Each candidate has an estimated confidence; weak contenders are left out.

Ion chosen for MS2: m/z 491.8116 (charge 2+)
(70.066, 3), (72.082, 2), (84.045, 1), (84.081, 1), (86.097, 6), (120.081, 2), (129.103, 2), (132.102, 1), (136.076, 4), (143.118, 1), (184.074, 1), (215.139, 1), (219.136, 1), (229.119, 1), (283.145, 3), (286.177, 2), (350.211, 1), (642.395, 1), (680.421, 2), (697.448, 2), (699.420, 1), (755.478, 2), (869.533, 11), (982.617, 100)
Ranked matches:
#1 ARLSIRPGL (prob. 0.90)
Error: +0.3 ppm
Share of listed intensity explained: 78%
Cleavages seen: 4 of 8
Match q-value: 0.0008
Taxon: Homo sapiens
Measured neutral mass: 981.609 Da
Order not fixed by the main ion series: A1-R2, S4-R6, P7-G8
What each peak is: y1 +L at 132.102; y3 +PG at 286.177; y6 +SIR at 642.395; y7 +L at 755.478; b6 at 697.448; b6-NH3 at 680.421; prec at 982.617; imm P at 70.066; imm L/I at 86.097

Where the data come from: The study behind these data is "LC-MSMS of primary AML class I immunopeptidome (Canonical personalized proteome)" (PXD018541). Sampled organism(s): Homo sapiens. Sample details: material: xenograft tumor from NSG mouse; clinical group: acute myeloid leukemia; extract: MHC class I peptides. Keep in mind that nobody digested this sample with a protease before measuring it. Instrument | Q Exactive HF.